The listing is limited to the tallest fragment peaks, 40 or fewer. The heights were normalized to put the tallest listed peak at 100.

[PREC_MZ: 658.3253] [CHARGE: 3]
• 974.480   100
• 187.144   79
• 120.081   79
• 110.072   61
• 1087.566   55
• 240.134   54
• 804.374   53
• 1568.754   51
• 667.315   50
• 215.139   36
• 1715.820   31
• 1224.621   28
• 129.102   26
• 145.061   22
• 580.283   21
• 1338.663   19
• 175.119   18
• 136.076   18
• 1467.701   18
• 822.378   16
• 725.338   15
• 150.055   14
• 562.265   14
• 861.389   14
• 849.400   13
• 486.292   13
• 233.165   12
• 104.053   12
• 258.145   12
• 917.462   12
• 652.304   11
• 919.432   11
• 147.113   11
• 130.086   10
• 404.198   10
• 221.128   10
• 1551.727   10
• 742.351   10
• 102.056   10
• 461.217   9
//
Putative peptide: (+43.01)-TLFTENHLGLHSGNFSR 90%
PTMs: carbamylation on the N-terminus
Formula: C86H129N27O27
Calculated monoisotopic mass: 1971.9551 Da
Error: -0.5 ppm
Cleavages seen: 13 of 16
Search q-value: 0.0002
Protein's organism: Homo sapiens
Precursor neutral mass: 1971.954 Da
Fragment ions: 102.056 (imm. E), 110.072 (imm. H), 120.081 (imm. F), 145.061 (b1+), 175.119 (y1+), 240.134 (b2-H2O+), 258.145 (b2+), 580.283 (y5+), 667.315 (y6+), 804.374 (y7+), 917.462 (y8+), 974.480 (y9+), 1087.566 (y10+), 1224.621 (y11+), 1338.663 (y12+), 1467.701 (y13+), 1551.727 (y14-NH3+), 1568.754 (y14+), 1715.820 (y15+)

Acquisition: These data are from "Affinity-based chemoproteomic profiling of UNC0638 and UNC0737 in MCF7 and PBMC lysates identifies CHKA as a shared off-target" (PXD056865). The sample was taken from Homo sapiens. The sample: strain: MCF7; material: whole cell lysate; extract: affinity pull-down on immobilised UNC0965 (biotinylated UNC0638). The proteins had been digested by trypsin. Tandem mass spectra were obtained on Q Exactive. Fragments with a clear isotope pattern were recalculated as singly charged ions.